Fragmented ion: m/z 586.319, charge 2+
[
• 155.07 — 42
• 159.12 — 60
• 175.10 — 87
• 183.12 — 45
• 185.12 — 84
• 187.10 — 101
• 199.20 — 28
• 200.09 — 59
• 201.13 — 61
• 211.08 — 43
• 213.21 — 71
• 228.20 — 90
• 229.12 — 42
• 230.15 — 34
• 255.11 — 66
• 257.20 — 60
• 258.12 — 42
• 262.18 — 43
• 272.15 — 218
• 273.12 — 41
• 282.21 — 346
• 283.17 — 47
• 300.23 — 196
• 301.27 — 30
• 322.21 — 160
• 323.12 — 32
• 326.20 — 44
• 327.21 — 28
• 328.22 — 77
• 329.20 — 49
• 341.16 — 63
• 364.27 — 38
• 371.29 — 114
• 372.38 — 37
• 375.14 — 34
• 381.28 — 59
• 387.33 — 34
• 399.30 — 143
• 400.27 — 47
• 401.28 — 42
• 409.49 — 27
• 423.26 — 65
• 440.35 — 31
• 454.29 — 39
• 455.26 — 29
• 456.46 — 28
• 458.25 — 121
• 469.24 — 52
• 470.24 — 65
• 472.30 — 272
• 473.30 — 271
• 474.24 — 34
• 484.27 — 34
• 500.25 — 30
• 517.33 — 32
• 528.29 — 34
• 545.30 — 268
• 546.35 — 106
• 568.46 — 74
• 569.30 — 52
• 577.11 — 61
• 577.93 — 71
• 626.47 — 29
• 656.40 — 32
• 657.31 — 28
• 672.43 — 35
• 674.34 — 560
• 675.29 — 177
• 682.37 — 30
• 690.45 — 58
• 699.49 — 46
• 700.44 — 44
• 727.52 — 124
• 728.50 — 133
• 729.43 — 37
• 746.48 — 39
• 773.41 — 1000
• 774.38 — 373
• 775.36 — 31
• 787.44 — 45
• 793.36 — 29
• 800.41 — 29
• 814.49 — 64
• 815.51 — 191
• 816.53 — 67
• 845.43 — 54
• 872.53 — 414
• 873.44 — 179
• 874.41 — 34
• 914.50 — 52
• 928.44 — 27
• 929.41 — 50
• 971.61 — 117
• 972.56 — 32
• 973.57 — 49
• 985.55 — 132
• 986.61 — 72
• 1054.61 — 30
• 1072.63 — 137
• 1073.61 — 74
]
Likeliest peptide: VSLVVESGEPR [99%]
Modifications: none; Chemical formula: C50H86N14O18; Theoretical neutral mass: 1170.6245 Da; Cleavages seen: 10 of 10; Observed mass: 1170.623 Da; Order not shown by the fragments: none
Assigned peaks:
m/z 159.12: a2
m/z 175.10: y1
m/z 187.10: b2
m/z 272.15: y2
m/z 282.21: b3-H2O
m/z 300.23: b3
m/z 371.29: a4
m/z 381.28: b4-H2O
m/z 399.30: b4
m/z 400.27: b4 M+1
m/z 401.28: y3
m/z 458.25: y4
m/z 545.30: y5
m/z 546.35: y5 M+1
m/z 656.40: y6-H2O
m/z 674.34: y6
m/z 675.29: y6 M+1
m/z 773.41: y7
m/z 774.38: y7 M+1
m/z 872.53: y8
m/z 873.44: y8 M+1
m/z 985.55: y9
m/z 986.61: y9 M+1
m/z 1054.61: y10-H2O
m/z 1072.63: y10
m/z 1073.61: y10 M+1

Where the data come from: Sample details: organism: enrichment culture (Acetobacterium wieringae and Comamonas sp.); material: cells; medium: H2/bicarbonate minimal medium; treatment: no isoprene; time: 10 days. The digest was prepared with trypsin. Mass spectrometer: Orbitrap Fusion Lumos. Fragmentation method: HCD. Fragment m/z values are accurate only to about 0.5.